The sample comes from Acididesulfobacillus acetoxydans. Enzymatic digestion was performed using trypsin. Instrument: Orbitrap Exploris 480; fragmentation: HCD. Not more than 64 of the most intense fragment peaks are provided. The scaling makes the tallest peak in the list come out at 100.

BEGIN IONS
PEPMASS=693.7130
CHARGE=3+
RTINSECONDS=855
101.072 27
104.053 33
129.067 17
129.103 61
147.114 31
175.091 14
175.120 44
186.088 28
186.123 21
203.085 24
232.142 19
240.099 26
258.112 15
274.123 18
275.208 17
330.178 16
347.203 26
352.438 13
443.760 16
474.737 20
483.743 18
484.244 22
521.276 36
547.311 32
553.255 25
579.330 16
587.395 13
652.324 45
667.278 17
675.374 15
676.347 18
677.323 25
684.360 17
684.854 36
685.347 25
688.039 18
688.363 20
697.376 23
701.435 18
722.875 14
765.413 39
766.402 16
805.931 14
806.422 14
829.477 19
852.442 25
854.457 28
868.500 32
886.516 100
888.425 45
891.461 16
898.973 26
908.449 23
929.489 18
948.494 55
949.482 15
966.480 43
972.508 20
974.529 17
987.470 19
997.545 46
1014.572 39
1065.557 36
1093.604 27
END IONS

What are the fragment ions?
147.114 → y1+
275.208 → y2+
587.395 → y5+
701.435 → y6+
829.477 → y7+
886.516 → y8+
443.760 → y8++
1014.572 → y9+
974.529 → y19++
203.085 → b2+
274.123 → b3+
553.255 → b6+
652.324 → b7+
765.413 → b8+
852.442 → b9+
966.480 → b10+
483.743 → b10++
1065.557 → b11+
129.103 → y1-H2O+
997.545 → y9-NH3+
474.737 → b10-H2O++
175.091 → a2+
688.039 → precursor-NH3+++
186.088 → internal QG
101.072 → immonium Q
104.053 → immonium M
484.244 → b10++ isotope

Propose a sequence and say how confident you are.
MAAAHAVLSNVQGQNAQLKK (near certain, 99%)

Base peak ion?
m/z 886.516: y8+, the last 8 residues (GQNAQLKK), charge 1+.